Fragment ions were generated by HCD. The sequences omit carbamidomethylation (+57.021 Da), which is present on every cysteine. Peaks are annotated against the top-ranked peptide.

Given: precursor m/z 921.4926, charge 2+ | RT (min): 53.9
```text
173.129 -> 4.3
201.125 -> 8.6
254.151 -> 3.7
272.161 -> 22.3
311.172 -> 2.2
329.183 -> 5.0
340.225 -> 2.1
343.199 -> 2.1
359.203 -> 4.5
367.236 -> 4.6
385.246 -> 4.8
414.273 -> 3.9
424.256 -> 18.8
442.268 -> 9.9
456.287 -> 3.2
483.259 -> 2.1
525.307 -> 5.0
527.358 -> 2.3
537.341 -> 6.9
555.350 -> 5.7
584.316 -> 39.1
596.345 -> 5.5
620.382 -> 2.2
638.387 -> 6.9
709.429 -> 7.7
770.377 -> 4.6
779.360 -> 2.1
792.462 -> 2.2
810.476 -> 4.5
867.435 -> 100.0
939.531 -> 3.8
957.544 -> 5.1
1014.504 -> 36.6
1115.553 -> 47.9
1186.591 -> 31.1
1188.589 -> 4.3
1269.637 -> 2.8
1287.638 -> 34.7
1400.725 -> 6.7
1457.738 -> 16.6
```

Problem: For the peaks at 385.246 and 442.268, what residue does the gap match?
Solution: For a gap of 57.022, the match is glycine (G), with residue mass 57.021.

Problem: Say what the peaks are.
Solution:
a2	173.129
b2	201.125
b3-H2O	254.151
b3	272.161
internal GLTA	343.199
y3	359.203
b4-H2O	367.236
b4	385.246
a5	414.273
b5-H2O	424.256
b5	442.268
a6	527.358
b6-H2O	537.341
b6	555.350
y6	584.316
b7-H2O	638.387
b8-H2O	709.429
y8	770.377
b9-H2O	810.476
y9	867.435
b10-H2O	957.544
y10	1014.504
y11	1115.553
y12	1186.591
y13-H2O	1269.637
y13	1287.638
y14	1400.725
y15	1457.738

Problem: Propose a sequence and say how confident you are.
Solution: SLALGLTATFPGEPGASPR
Confidence in the match: 99%
Competing matches: none found